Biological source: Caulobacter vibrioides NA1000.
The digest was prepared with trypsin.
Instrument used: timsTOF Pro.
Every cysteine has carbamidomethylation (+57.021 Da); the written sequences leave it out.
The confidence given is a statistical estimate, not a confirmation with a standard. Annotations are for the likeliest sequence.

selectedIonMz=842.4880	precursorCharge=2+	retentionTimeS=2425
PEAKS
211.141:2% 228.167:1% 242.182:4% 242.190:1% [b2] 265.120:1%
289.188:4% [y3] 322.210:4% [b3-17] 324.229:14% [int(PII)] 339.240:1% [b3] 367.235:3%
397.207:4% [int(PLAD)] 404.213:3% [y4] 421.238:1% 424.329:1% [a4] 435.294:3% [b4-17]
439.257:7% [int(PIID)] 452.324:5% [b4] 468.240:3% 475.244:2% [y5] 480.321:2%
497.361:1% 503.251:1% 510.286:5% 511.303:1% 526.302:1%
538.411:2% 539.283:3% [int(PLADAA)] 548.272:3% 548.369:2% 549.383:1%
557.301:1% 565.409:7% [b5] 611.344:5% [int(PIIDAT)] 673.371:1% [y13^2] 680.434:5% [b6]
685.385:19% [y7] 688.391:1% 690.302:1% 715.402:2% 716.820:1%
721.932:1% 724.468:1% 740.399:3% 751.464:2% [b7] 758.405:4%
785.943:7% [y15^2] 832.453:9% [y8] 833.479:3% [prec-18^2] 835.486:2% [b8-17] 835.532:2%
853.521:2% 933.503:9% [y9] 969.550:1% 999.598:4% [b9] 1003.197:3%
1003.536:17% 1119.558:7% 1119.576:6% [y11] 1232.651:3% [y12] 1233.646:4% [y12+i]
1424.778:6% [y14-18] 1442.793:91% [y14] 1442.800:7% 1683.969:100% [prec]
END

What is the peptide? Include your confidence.
LKPIIDATFPLADAAK
Confidence in the match: firm, 99%

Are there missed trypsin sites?
Missed cleavages: none.

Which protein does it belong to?
NAD(P)H quinone oxidoreductase, PIG3 family (CCNA_03402, A0A0H3CBI0), residues 291 to 306.